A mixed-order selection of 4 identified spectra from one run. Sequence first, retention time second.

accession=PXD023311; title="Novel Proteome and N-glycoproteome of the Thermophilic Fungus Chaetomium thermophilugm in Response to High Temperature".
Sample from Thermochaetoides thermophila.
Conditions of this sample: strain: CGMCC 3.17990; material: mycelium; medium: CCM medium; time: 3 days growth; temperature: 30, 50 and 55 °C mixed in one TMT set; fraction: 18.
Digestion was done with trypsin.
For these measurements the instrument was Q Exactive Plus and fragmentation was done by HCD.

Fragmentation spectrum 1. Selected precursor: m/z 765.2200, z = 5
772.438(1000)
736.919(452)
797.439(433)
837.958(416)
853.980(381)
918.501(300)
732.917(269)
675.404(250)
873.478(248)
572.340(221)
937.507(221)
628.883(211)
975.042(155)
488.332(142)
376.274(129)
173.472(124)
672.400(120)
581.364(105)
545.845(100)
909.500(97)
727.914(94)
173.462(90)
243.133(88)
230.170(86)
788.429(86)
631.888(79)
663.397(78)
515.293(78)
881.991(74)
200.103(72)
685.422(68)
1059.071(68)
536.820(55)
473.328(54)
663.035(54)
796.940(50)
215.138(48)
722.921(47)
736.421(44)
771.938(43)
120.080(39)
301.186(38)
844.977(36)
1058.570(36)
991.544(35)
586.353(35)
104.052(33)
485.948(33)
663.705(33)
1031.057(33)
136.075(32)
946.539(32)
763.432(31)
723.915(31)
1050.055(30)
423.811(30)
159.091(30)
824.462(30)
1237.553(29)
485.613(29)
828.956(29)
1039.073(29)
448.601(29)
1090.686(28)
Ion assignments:
376.274	y1+
423.811	y3++
488.332	y4++
1090.686	y5+
545.845	y5++
581.364	y6++
631.888	y7++
675.404	y8++
732.917	y9++
797.439	y10++
853.980	y11++
918.501	y12++
975.042	y13++
1039.073	y14++
536.820	b5++
572.340	b6++
628.883	b7++
672.400	b8++
736.919	b9++
772.438	b10++
837.958	b11++
873.478	b12++
937.507	b13++
1058.570	b15++
723.915	y9-H2O++
788.429	y10-H2O++
844.977	y11-H2O++
909.500	y12-H2O++
685.422	b2-NH3+
663.397	b8-H2O++
727.914	b9-H2O++
763.432	b10-H2O++
828.956	b11-H2O++
1050.055	b15-NH3++
200.103	internal QA
215.138	internal IE-CO
243.133	internal IE
104.052	imm M
230.170	tag ion
1059.071	b15++ isotope
Likeliest peptide: (tmt)-DK(tmt)IEQALSEAMAQLEIEDSTADELK(tmt)K(tmt) 0.99
Recorded at 34.5 min

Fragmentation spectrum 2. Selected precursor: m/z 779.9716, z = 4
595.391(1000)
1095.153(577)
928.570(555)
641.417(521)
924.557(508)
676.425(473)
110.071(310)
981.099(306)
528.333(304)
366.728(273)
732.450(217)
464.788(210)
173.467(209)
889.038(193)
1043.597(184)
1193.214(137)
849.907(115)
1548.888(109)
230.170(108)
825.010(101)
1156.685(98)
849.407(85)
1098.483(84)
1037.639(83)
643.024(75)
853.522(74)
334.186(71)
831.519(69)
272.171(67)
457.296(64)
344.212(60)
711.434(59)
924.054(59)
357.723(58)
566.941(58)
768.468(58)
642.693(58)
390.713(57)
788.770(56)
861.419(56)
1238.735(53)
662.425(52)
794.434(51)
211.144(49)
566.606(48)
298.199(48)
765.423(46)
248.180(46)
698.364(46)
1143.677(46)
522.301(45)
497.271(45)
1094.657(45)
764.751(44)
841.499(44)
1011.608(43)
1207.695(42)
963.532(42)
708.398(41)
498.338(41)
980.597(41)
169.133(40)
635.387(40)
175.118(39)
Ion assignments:
175.118	y1+
272.171	y2+
498.338	y4+
595.391	y5+
298.199	y5++
732.450	y6+
366.728	y6++
831.519	y7+
928.570	y8+
464.788	y8++
1043.597	y9+
522.301	y9++
1156.685	y10+
635.387	y11++
1238.735	y22++
344.212	b1+
457.296	b2+
528.333	b3+
641.417	b4+
676.425	b9++
768.468	b11++
825.010	b12++
853.522	b13++
889.038	b14++
924.557	b15++
981.099	b16++
1037.639	b17++
1095.153	b18++
1143.677	b19++
1193.214	b20++
841.499	b21+++
211.144	internal IP
334.186	internal PVH
497.271	internal PSLGAA
711.434	internal PAANK(tmt)
110.071	imm H
230.170	tag ion
Likeliest peptide: (tmt)-NLAIPAANK(tmt)PSLGAALLDPVHPILPR 0.99
Recorded at 29.6 min

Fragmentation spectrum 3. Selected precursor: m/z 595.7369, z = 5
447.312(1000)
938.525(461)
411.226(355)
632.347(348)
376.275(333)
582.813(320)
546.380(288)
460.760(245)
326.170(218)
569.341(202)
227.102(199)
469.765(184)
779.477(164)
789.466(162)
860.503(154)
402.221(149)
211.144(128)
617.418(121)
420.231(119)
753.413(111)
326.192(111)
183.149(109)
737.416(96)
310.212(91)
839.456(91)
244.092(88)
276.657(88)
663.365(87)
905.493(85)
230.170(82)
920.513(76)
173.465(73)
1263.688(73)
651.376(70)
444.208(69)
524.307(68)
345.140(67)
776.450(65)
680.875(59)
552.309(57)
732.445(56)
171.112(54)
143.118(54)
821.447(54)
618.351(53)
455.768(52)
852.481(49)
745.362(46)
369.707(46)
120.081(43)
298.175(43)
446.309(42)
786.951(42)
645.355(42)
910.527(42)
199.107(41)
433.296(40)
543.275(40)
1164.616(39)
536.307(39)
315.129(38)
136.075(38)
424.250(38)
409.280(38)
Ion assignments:
376.275	y1+
447.312	y2+
546.380	y3+
617.418	y4+
732.445	y5+
789.466	y6+
860.503	y7+
424.250	b2+
552.309	b3+
276.657	b3++
651.376	b4+
326.192	b4++
369.707	b5++
839.456	b6+
420.231	b6++
938.525	b7+
469.765	b7++
1164.616	b9+
582.813	b9++
1263.688	b10+
632.347	b10++
680.875	b11++
737.416	b12++
786.951	b13++
821.447	b6-H2O+
411.226	b6-H2O++
920.513	b7-H2O+
460.760	b7-H2O++
910.527	a7+
143.118	internal AV-CO
171.112	internal AV
183.149	internal PL-CO
199.107	internal PE-CO
211.144	internal PL
227.102	internal PE
244.092	internal AGD
298.175	internal TVP
310.212	internal VPL
315.129	internal AGDA
326.170	internal VPE
345.140	internal DSAA
409.280	internal VPLV
524.307	internal PLVVD
536.307	internal PEVPL
230.170	tag ion
Likeliest peptide: (tmt)-GHQVSTVPEVPLVVDSAAVAGDAVAK(tmt) 0.99
Recorded at 28.1 min

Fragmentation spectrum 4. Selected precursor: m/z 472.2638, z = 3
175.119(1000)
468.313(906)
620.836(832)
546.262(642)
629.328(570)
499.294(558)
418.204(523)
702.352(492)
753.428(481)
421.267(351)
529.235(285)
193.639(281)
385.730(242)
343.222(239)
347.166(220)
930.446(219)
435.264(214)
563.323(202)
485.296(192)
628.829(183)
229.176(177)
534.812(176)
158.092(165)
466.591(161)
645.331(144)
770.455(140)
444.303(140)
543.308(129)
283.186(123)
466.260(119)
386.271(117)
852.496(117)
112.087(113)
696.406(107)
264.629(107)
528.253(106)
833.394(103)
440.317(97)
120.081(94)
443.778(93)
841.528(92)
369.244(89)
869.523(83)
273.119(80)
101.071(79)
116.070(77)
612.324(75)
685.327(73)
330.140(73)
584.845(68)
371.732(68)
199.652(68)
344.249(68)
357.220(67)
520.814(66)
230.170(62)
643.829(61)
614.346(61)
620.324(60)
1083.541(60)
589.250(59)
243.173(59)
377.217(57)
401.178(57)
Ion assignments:
175.119	y1+
347.166	y3+
418.204	y4+
546.262	y5+
645.331	y6+
702.352	y7+
833.394	y8+
930.446	y9+
386.271	b1+
193.639	b1++
243.173	b2++
357.220	b4++
770.455	b5+
385.730	b5++
869.523	b6+
435.264	b6++
499.294	b7++
534.812	b8++
563.323	b9++
620.836	b10++
158.092	y1-NH3+
273.119	y2-NH3+
330.140	y3-NH3+
401.178	y4-NH3+
528.253	y5-H2O+
529.235	y5-NH3+
264.629	y5-H2O++
685.327	y7-NH3+
468.313	b2-NH3+
283.186	b3-NH3++
696.406	b4-NH3+
753.428	b5-NH3+
377.217	b5-NH3++
852.496	b6-NH3+
612.324	b10-NH3++
841.528	a6+
466.260	prec-H2O+++
466.591	prec-NH3+++
101.071	imm Q
112.087	imm R-NH3
230.170	tag ion
Likeliest peptide: (tmt)-RVPMGVQAGDR 0.99
Recorded at 10.7 min